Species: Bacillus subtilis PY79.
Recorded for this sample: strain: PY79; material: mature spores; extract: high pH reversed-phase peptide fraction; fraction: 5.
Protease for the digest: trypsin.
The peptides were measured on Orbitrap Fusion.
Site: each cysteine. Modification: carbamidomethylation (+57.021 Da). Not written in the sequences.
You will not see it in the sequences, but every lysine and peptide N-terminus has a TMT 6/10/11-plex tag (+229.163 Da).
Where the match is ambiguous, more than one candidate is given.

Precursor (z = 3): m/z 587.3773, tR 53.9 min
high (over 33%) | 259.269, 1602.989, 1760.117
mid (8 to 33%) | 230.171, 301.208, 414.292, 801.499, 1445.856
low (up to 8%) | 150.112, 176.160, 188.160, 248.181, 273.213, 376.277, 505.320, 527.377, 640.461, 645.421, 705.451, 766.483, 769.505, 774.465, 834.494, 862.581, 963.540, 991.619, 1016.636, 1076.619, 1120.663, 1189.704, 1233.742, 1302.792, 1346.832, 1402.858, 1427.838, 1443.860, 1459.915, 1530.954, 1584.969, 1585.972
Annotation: 376.277: y1, 505.320: y2, 862.581: y3, 991.619: y4, 1120.663: y5, 1233.742: y6, 1346.832: y7, 1459.915: y8, 301.208: b1, 414.292: b2, 527.377: b3, 640.461: b4, 769.505: b5, 273.213: a1, 1760.117: prec, 230.171: tag ion
Rank 1: AILLEEKEK
Confidence in the match: high
Precursor error: +2.1 ppm | Explained intensity: 38% | Cleavages seen: 8 of 8 | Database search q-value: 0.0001 | Residues the ladder does not order: none